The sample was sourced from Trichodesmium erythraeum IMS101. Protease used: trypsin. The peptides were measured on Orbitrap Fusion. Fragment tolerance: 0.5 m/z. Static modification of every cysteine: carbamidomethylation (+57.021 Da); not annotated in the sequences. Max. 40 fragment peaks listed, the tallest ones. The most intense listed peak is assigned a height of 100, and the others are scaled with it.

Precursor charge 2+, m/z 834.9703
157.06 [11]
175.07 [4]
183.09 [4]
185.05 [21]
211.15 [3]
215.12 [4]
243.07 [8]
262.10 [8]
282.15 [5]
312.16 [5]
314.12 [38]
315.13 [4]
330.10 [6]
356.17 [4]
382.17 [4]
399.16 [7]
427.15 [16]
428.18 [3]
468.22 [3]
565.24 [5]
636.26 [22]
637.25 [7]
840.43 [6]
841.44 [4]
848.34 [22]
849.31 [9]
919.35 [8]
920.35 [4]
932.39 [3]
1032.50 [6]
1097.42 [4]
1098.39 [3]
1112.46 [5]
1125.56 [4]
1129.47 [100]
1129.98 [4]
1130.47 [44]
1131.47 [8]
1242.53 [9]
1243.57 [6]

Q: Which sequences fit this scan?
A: AIEILPLAPDAYLNR
Certainty: 99%

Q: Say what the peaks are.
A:
175.07: y_1
565.24: y_4
636.26: y_5
848.34: y_7
919.35: y_8
1032.50: y_9
1129.47: y_10
1242.53: y_11
185.05: b_2
314.12: b_3
427.15: b_4
1112.46: y_10-NH3
399.16: a_4
157.06: a_2 or y_1-H2O
428.18: b_4 isotope
849.31: y_7 isotope
920.35: y_8 isotope
1243.57: y_11 isotope